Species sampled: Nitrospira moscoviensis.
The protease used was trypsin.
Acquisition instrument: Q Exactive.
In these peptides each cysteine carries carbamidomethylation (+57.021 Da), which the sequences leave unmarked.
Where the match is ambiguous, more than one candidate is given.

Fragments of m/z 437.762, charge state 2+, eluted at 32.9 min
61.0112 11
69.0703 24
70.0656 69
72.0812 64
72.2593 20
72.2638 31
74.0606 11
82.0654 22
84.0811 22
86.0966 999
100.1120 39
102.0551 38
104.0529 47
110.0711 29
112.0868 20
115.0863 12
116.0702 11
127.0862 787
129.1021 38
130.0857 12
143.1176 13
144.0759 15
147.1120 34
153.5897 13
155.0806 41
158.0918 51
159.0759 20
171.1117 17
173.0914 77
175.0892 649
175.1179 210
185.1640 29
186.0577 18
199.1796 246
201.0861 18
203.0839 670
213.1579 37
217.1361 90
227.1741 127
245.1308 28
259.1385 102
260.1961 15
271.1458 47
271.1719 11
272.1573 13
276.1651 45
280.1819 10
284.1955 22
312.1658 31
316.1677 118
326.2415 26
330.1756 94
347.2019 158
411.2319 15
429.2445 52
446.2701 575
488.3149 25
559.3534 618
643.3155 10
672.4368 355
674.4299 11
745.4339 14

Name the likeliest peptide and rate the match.
AMIIVATR
Chance of being right: 99%

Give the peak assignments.
72.0812: immonium V
74.0606: immonium T
86.0966: immonium L/I
104.0529: immonium M
112.0868: immonium R-NH3
143.1176: internal VA-CO
155.0806: internal AT-H2O
158.0918: y_1-NH3
171.1117: internal VA
173.0914: internal AT
175.0892: a_2
175.1179: y_1
185.1640: internal IV-CO
199.1796: internal II-CO
203.0839: b_2
213.1579: internal IV
217.1361: internal MI-CO
227.1741: internal II
245.1308: internal MI
259.1385: y_2-NH3
271.1719: y_5-H2O(2+)
272.1573: internal VAT
276.1651: y_2
280.1819: y_5(2+)
284.1955: internal IVA
316.1677: b_3
326.2415: internal IIV
330.1756: y_3-NH3
347.2019: y_3
446.2701: y_4
559.3534: y_5
672.4368: y_6

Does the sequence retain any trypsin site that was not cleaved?
No missed cleavages.

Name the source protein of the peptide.
Putative Nitrite oxidoreductase, alpha subunit (NITMOv2_4033, A0A0K2GIJ5), residues 184 to 191; the same sequence is also encoded elsewhere (other genes: 2).